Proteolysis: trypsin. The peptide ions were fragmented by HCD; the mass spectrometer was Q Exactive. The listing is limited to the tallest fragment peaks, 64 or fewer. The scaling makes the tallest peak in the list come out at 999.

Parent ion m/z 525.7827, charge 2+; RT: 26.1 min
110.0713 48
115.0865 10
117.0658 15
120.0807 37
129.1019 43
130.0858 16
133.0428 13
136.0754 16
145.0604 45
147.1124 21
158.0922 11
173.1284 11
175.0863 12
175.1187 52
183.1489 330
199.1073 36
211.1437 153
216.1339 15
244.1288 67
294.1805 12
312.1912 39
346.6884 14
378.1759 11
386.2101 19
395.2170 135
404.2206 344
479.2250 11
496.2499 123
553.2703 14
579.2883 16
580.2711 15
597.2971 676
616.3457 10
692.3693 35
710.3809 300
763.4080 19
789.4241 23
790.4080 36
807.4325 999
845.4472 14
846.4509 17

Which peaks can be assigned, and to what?
y1 175.1187, y4 496.2499, y5 597.2971, y6 710.3809, y7 807.4325, y7(2+) 404.2206, b2 145.0604, b3 244.1288, y1-17 158.0922, y3-17 378.1759, y4-17 479.2250, y5-18 579.2883, y5-17 580.2711, y6-18 692.3693, y6-18(2+) 346.6884, y7-18 789.4241, y7-17 790.4080, y7-18(2+) 395.2170, a2 117.0658, a3 216.1339, internal PL-28 183.1489, internal PL 211.1437, internal PLT-18 294.1805, internal PLT 312.1912, Y immonium 136.0754

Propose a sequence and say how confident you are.
SGVPLTTGYR
Conf.: firm
Next best: nothing close

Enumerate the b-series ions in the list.
b2 and b3.

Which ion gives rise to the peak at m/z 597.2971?
m/z 597.2971 = y5; the last 5 residues (TTGYR), charge 1+.

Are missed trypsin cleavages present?
No site was missed.